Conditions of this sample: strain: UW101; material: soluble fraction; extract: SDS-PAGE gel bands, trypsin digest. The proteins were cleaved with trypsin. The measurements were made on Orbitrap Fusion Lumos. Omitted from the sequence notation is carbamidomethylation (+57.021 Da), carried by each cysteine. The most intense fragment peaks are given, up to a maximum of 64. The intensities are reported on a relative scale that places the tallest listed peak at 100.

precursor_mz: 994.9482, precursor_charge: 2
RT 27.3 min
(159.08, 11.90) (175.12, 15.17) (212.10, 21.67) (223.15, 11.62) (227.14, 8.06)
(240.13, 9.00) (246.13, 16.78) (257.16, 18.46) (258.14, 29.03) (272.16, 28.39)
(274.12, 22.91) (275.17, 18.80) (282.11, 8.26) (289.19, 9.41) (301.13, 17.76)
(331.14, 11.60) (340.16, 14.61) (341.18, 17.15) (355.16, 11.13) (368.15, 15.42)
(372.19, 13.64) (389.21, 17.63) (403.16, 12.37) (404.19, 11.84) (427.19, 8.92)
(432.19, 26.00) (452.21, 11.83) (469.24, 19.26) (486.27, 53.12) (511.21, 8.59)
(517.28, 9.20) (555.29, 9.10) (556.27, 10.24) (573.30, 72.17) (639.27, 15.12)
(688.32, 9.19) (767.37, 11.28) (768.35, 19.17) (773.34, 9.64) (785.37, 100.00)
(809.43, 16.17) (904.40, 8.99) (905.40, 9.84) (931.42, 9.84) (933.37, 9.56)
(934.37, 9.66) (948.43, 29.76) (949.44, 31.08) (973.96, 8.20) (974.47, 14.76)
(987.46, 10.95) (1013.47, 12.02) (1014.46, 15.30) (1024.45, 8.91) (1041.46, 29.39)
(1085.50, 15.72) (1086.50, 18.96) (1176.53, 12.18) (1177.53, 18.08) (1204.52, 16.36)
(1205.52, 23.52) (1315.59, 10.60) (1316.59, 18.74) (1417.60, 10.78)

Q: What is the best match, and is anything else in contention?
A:
  TGLCLETEHYPDSPNQK [99%]

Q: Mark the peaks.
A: y2 = 275.17, y3 = 389.21, y4 = 486.27, y5 = 573.30, y6 = 688.32, y7 = 785.37, y8 = 948.43, y9 = 1085.50, y11 = 1315.59, b2 = 159.08, b3 = 272.16, b4 = 432.19, b8 = 904.40, b9 = 1041.46, b10 = 1204.52, y2-H2O = 257.16, y2-NH3 = 258.14, y3-NH3 = 372.19, y4-NH3 = 469.24, y5-H2O = 555.29, y5-NH3 = 556.27, y7-H2O = 767.37, y7-NH3 = 768.35, y8-NH3 = 931.42, a4 = 404.19, a9 = 1013.47, a10 = 1176.53, int(PN) = 212.10, int(LC-CO) = 246.13, int(LC) = 274.12, int(HY) = 301.13, int(GLC) = 331.14, int(PNQ) = 340.16, int(TEH) = 368.15, int(CLE) = 403.16, int(SPNQ) = 427.19, int(PDSPN) = 511.21, int(PDSPNQ) = 639.27, y8 isotope = 949.44, a9 isotope = 1014.46, y9 isotope = 1086.50, b10 isotope = 1205.52

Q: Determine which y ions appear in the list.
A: y2, y3, y4, y5, y6, y7, y8, y9 and y11.

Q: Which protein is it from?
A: Aldose 1-epimerase (Fjoh_1122, A5FKW4), residues 351 to 367.